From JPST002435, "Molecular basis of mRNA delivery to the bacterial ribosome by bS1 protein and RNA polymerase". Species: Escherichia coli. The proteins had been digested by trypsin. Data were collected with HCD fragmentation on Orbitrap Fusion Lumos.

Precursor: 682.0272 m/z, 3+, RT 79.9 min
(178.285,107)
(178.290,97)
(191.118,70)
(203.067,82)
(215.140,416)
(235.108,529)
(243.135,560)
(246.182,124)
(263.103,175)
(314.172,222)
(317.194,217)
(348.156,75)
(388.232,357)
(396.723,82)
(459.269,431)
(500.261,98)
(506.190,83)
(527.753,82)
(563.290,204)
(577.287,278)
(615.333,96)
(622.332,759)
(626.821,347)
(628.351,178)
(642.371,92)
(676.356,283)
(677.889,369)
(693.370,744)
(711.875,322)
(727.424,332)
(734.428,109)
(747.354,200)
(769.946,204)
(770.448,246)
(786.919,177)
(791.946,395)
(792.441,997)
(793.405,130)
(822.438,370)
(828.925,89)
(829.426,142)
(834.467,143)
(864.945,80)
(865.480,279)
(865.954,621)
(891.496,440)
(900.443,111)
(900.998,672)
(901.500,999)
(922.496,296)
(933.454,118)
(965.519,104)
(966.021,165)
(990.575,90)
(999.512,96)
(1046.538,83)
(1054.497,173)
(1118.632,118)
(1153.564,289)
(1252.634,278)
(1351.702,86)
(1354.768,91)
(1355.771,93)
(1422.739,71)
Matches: {"DFNEALVHQVVVAYAAGAR(+14.02)": "85%"}
Modified residues: methylation on R19
Error: +2.9 ppm
Bonds covered: 15 of 18
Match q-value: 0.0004
Measured neutral mass: 2043.060 Da
Order taken from the database: D1-F2, G17-R19
Peak annotations: 235.108 a2, 263.103 b2, 314.172 int EAL, 317.194 y3, 388.232 y4, 396.723 y8^2, 459.269 y5, 506.190 b4, 527.753 b9^2, 577.287 b10^2, 622.332 y6, 626.821 b11^2, 628.351 y12^2, 676.356 b12^2, 677.889 y13^2, 693.370 y7, 711.875 b13^2, 734.428 y14^2, 769.946 y15^2, 770.448 y15^2 M+1, 792.441 y8, 793.405 b14^2, 828.925 b15^2, 829.426 b15^2 M+1, 834.467 y16^2, 990.575 y10, 1054.497 b9, 1118.632 y11, 1153.564 b10, 1252.634 b11, 1351.702 b12, 1354.768 y13, 1355.771 y13 M+1, 1422.739 b13